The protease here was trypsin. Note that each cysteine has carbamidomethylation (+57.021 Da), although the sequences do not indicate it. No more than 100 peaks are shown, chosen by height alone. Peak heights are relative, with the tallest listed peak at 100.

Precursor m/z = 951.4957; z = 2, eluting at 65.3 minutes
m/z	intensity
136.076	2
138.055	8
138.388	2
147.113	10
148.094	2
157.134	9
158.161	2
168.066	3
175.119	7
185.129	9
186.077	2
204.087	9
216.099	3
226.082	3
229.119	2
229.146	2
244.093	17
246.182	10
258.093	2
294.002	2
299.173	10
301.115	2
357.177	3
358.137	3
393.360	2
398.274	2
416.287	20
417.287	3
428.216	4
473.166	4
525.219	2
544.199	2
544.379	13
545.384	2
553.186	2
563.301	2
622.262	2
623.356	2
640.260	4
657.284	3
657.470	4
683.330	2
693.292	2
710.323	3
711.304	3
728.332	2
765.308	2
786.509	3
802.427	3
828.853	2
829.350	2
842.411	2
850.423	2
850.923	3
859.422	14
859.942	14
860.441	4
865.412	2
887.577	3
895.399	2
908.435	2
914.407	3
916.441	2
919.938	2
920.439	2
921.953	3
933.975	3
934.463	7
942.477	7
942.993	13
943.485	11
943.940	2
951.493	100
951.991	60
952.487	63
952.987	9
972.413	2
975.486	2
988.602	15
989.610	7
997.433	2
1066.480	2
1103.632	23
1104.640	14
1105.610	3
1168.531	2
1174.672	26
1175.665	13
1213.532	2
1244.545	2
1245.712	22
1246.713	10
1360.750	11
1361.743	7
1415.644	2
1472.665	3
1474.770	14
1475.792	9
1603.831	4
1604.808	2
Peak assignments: 951.49 prec++; 952.49 prec++ iso2; 951.99 prec++ iso1; 1174.67 y11; 1103.63 y10; 1245.71 y12; 416.29 y4; 244.09 NE internal; 988.60 y9; 1474.77 y14; 1104.64 y10 iso1; 859.42 y16++; 544.38 y5; 942.99 prec-NH3++; 1360.75 y13; 299.17 b3; 1246.71 y12 iso1; 147.11 y1; 246.18 y2; 185.13 b2; 952.99 prec++ iso3; 157.13 a2; 1361.74 y13 iso1; 989.61 y9 iso1; 942.48 prec-H2O++; 428.22 b4; 1603.83 y15; 657.47 y6; 640.26 b6-NH3; 473.17 NEND internal; 226.08 NE-H2O internal; 850.92 y16-NH3++; 657.28 b6; 711.30 b7-NH3; 802.43 y15++; 710.32 b7-H2O; 358.14 NEN internal; 357.18 LNE internal; 417.29 y4 iso1; 786.51 y7; 216.10 NE-CO internal; 850.42 y16-H2O++; 623.36 y12++; 545.38 y5 iso1; 728.33 b7; 301.12 NDA internal; 997.43 b10-H2O; 398.27 y4-H2O
Best candidate: ALNENDAADTTEIKGLVK, 99%
Mods: none
Monoisotopic mass: 1900.9742 Da
Mass error: +1.4 ppm
Explained intensity: 77%
Bonds covered: 14 of 17
Precursor neutral mass: 1900.977 Da
Residues the ladder does not order: A1-L2, G15-L16